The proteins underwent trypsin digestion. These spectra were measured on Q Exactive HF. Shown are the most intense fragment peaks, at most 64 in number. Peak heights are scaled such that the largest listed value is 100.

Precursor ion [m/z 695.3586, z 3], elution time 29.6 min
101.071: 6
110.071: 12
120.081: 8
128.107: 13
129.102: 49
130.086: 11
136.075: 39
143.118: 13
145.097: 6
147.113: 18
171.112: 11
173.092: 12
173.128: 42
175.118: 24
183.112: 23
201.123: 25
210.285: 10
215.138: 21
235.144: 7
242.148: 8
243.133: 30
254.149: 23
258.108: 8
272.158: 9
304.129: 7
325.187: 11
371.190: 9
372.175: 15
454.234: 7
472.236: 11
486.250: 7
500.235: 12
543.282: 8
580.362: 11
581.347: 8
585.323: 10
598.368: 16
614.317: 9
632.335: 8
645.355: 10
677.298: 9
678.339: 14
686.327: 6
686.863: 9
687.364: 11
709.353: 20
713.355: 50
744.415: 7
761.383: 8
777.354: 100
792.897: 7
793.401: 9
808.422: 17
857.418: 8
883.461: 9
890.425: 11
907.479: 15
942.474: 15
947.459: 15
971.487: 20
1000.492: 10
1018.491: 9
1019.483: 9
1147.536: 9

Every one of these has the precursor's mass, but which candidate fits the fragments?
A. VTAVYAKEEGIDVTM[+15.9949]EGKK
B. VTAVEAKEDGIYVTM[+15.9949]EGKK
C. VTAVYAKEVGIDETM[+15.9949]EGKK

Option B, VTAVEAKEDGIYVTM[+15.9949]EGKK.

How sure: 99%
Labelled peaks:
147.113,y1
709.353,y6
808.422,y7
971.487,y8
486.250,y8^2+
792.897,y14^2+
857.418,y15^2+
942.474,y17^2+
201.123,b2
272.158,b3
472.236,b9^2+
1000.492,b10
129.102,y1-H2O
130.086,y1-NH3
645.355,y6-CH4SO
183.112,b2-H2O
254.149,b3-H2O
173.128,a2
371.190,int AVEA
136.075,Y immonium
793.401,y14^2+ iso1
Probable second peptide in the scan: LEEAGIPTQM[+15.9949]ER (2+, m/z 695.34): y1 175.118, b2 243.133, b3 372.175, b5 500.235, y6 777.354, y8 947.459, y9 1018.491, y10 1147.536